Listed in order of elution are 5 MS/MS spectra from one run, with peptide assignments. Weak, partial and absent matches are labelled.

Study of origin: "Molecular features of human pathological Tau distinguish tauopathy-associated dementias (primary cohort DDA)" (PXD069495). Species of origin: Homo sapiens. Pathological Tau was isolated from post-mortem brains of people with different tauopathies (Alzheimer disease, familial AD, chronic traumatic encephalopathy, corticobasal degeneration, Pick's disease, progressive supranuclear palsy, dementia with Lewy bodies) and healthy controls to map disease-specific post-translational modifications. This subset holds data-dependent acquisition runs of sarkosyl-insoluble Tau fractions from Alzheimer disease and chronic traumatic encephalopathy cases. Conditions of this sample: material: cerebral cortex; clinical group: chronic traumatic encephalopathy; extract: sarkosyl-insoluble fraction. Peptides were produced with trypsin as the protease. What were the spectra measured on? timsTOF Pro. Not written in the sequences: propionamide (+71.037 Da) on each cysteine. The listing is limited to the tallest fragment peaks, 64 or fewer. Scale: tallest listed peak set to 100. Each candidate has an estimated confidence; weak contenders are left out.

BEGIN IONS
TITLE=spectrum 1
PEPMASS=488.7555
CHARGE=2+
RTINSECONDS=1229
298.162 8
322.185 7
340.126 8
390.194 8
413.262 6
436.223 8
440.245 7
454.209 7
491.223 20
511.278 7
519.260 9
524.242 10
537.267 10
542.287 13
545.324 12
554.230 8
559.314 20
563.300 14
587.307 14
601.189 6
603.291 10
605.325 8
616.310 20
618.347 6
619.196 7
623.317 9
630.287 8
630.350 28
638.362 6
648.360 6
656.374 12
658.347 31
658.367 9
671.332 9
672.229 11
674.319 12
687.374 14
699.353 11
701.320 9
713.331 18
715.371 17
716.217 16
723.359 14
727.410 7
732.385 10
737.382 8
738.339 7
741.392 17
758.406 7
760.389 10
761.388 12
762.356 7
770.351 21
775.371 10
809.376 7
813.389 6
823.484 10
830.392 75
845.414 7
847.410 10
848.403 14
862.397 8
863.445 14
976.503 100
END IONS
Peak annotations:
y4 390.194
y5 +F 537.267
y6 +W 723.359
b3 +RPW 440.245
b4 +F 587.307
b5 +A 658.347
b6 +G 715.371
b7 +D 830.392
y5-H2O 519.260
a4 559.314
a5 630.350
a6 687.374
precursor 976.503
Leading candidate: RPWFAGDK
ID confidence: firm, 99%
Other contenders: none in contention
Calculated monoisotopic mass: 975.4926 Da | Precursor error: +3.9 ppm | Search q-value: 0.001

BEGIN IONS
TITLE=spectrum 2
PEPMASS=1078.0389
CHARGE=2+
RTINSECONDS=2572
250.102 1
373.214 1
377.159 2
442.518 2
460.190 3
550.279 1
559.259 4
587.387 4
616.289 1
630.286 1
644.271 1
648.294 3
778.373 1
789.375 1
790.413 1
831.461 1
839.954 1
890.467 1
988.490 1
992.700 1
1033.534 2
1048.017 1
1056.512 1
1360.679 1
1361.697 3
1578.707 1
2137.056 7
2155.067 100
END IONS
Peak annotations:
y6 587.387
y8 +ED 831.461
b6 648.294
b4-H2O 460.190
b5-H2O 559.259
b6-H2O 630.286
precursor 2155.067
Leading candidate: TCTTVAFTQVNSEDKGALAK
ID confidence: tentative, 60%
Other contenders: something unlisted, tentative, 40%

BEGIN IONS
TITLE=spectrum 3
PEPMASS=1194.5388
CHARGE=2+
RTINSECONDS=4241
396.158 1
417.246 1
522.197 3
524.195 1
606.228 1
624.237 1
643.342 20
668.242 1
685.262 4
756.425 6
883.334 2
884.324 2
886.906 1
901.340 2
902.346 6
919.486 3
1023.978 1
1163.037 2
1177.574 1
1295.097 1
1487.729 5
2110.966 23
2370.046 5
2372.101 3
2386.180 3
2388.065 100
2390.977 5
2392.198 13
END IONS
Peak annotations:
y3 +ELR 417.246
y5 +PE 643.342
y6 +L 756.425
y7 +Y 919.486
y12 1487.729
y17 2110.966
b4 522.197
b5 +Y 685.262
b7 +SE 901.340
b5-NH3 668.242
b7-H2O 883.334
b7-NH3 884.324
precursor 2388.065
internal PM[Oxidation]YSE 624.237
Leading candidate: YNPM[Oxidation]YSEPVDQEYLPEELR
ID confidence: good, 90%
Other contenders: none in contention
Calculated monoisotopic mass: 2387.0627 Da | Precursor error: +0.1 ppm | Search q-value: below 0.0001

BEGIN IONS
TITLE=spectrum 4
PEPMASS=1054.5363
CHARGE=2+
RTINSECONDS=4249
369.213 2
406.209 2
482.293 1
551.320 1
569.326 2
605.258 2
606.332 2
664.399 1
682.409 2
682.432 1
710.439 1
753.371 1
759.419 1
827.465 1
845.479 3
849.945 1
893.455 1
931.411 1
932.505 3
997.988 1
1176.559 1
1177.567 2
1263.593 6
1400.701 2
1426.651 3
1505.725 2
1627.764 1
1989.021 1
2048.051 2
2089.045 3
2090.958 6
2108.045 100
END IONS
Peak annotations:
y3 +MQK 406.209
y5 +SI 606.332
y10 1176.559
y11 +S 1263.593
y12 +Y 1426.651
y18++ 997.988
b5 482.293
b6 +S 569.326
b7 +L 682.409
b8 +Y 845.479
b9 +S 932.505
b6-H2O 551.320
b7-H2O 664.399
b8-H2O 827.465
precursor 2108.045
Leading candidate: LPTAVSLYSPTDEQSIMQK
ID confidence: good, 90%
Other contenders: none in contention
Calculated monoisotopic mass: 2107.0507 Da | Precursor error: +3.5 ppm | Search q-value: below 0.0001

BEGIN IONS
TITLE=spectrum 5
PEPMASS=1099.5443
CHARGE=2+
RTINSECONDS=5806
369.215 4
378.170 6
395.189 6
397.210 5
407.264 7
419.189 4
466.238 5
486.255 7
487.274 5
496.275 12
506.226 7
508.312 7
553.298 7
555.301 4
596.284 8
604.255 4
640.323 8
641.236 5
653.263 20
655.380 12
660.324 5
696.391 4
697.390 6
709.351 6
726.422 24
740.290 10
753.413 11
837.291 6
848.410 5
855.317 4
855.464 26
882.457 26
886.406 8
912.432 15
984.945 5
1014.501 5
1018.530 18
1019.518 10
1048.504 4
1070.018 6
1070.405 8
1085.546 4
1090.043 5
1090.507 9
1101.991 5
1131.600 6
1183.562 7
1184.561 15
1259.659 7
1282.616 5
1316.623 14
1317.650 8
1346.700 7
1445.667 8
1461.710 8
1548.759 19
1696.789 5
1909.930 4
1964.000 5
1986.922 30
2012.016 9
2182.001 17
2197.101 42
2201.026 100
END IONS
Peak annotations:
y7 886.406
y11 1316.623
y12 +E 1445.667
y18 2012.016
b4 397.210
b5 +V 496.275
b6 +G 553.298
b7 +S 640.323
b8 +L 753.413
b9 +E 882.457
b11-H2O 1018.530
b12-H2O 1131.600
a4 369.215
Leading candidate: ADPIVGSLEPGIYAGYFDWK
ID confidence: good, 90%
Other contenders: none in contention
Calculated monoisotopic mass: 2197.0732 Da | Precursor error: +0.4 ppm | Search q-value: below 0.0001